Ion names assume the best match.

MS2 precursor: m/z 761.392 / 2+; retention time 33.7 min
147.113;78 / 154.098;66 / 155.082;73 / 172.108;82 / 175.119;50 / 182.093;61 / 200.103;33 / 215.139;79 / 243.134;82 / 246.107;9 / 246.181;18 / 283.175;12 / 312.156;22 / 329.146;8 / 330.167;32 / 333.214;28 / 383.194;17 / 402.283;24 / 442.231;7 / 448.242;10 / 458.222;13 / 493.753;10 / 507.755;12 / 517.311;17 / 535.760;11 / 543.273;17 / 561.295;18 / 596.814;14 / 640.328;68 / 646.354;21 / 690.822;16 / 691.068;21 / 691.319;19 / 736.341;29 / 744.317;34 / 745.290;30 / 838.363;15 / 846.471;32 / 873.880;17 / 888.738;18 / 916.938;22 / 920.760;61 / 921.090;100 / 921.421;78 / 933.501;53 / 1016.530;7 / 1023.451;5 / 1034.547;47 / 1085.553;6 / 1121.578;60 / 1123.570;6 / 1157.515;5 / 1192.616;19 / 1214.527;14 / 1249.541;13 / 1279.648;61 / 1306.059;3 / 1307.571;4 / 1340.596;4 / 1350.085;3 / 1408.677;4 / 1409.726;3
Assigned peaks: 147.113 y1+, 215.139 a2+, 243.134 b2+, 246.107 int(SAS), 246.181 y2+, 312.156 b3-H2O+, 330.167 b3+, 383.194 b4-H2O+, 402.283 y3+, 517.311 y4+, 561.295 y10++, 596.814 y11++, 640.328 y12++, 646.354 y5+, 846.471 y7+, 933.501 y8+, 1016.530 y9-H2O+, 1034.547 y9+, 1121.578 y10+, 1192.616 y11+, 1279.648 y12+
Assignment: LESASTSSLEDRVK
Chance of being right: 0.99
Other contenders: none
Theoretical neutral mass: 1520.7682 Da
Backbone bonds with an ion: 11 of 13
Protein: Pre-mRNA-splicing factor CWC25 homolog (Cwc25, Q9DBF7)
Position in protein: 383-396
Organism: Mus musculus

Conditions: The sample was taken from Mus musculus. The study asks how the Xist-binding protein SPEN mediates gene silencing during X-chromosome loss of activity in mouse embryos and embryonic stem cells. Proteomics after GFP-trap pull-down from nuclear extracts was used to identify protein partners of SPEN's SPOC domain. The sample: material: nuclear extract; extract: GFP-trap immunoprecipitate. Protease: trypsin. Tandem mass spectra were obtained on Q Exactive HF-X by means of HCD fragmentation.